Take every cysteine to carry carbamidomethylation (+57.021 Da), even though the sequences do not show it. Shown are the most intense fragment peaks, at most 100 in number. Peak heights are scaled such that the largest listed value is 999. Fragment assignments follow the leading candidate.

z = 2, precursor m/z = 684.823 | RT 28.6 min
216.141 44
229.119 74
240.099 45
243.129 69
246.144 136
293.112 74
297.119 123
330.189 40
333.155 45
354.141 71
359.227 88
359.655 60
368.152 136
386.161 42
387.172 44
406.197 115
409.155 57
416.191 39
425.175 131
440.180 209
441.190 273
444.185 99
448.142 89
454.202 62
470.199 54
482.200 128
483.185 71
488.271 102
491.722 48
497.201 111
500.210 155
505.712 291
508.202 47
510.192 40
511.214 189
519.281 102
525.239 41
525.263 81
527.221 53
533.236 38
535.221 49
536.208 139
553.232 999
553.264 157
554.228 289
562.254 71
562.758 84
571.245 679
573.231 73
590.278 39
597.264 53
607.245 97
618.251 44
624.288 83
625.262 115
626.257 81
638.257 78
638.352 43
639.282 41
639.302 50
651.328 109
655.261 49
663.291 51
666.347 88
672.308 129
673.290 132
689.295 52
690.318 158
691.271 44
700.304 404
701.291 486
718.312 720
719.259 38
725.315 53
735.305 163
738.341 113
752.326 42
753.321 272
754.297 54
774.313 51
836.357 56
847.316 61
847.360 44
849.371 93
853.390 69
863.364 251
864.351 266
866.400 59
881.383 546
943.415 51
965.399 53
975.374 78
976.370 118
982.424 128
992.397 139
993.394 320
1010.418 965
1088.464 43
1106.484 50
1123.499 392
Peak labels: {"y2 +LN": 246.144, "y3 +I": 359.227, "y4 +E": 488.271, "y5 +Y": 651.328, "b3 +EQQ": 386.161, "b4 +N": 500.210, "b5 +A": 571.245, "b6 +F": 718.312, "b7 +Y": 881.383, "b8 +E": 1010.418, "b9 +I": 1123.499, "y2-NH3": 229.119, "b2-H2O": 240.099, "b3-H2O": 368.152, "b4-H2O": 482.200, "b4-NH3": 483.185, "b5-H2O": 553.232, "b5-NH3": 554.228, "b6-H2O": 700.304, "b6-NH3": 701.291, "b7-H2O": 863.364, "b7-NH3": 864.351, "b8-H2O": 992.397, "b8-NH3": 993.394, "b9-NH3": 1106.484, "a6": 690.318, "a8": 982.424, "int(YE)": 293.112, "int(NAF)": 333.155, "int(YEI)": 406.197, "int(FYE)": 440.180, "int(AFYE)": 511.214, "int(YEIL)": 519.281, "int(FYEI)": 553.264}
Assignment: EQQNAFYEILN [0.95]
Modified residues: none
Chemical formula: C61H89N15O21
Share of listed intensity explained: 63%
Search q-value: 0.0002
Peptide ends: one end was not made by the enzyme
Residues the ladder does not order: E1-Q3, L10-N11

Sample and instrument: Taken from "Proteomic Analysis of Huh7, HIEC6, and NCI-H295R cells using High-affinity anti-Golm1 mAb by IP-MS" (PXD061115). The material is from Homo sapiens. Experimental condition: strain: NCI-H295R; treatment: anti-Golm1 (GP73) antibody pull-down; extract: immunoprecipitation. Digestion protease: trypsin. Instrument used: Bruker Daltonics timsTOF series.